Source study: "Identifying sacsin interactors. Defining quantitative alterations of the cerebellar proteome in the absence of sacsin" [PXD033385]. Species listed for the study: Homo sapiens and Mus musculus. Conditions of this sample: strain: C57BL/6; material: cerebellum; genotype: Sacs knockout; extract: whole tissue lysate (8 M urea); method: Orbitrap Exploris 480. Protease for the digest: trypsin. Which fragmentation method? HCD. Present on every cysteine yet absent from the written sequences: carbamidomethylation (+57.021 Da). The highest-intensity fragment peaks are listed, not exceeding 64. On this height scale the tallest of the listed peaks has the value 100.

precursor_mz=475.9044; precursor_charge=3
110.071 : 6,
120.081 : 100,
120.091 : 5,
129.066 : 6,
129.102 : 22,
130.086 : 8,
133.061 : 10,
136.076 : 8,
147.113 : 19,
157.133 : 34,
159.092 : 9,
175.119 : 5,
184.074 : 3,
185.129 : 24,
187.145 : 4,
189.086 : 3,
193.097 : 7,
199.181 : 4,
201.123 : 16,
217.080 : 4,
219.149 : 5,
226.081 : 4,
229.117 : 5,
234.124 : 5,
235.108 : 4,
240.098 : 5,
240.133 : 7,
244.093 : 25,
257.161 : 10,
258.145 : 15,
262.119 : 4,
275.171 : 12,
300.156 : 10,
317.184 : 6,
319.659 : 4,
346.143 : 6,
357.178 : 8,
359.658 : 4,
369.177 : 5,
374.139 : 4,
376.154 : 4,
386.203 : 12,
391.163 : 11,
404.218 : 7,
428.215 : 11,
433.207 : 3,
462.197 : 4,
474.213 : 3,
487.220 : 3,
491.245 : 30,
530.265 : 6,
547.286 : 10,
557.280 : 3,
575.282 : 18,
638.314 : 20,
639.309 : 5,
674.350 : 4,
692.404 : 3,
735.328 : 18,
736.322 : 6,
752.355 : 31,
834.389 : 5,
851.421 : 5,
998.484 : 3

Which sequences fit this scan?
ALDQFVNFSEQK
Confidence in the match: secure, 99%

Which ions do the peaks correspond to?
147.113: y1, 275.171: y2, 404.218: y3, 491.245: y4, 638.314: y5, 319.659: y5^2, 752.355: y6, 851.421: y7, 998.484: y8, 185.129: b2, 300.156: b3, 428.215: b4, 575.282: b5, 674.350: b6, 129.102: y1-H2O, 130.086: y1-NH3, 257.161: y2-H2O, 258.145: y2-NH3, 386.203: y3-H2O, 474.213: y4-NH3, 735.328: y6-NH3, 834.389: y7-NH3, 157.133: a2, 547.286: a5, 189.086: int. SE-CO, 201.123: int. LD-CO, 217.080: int. SE, 229.117: int. LD, 234.124: int. NF-CO, 235.108: int. FS, 244.093: int. DQ, 262.119: int. NF, 357.178: int. LDQ, 391.163: int. DQF, 120.081: immonium F

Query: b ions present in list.
b2, b3, b4, b5 and b6.

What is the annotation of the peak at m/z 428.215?
The signal at m/z 428.215 corresponds to b4, namely the first 4 residues (ALDQ), charge 1+.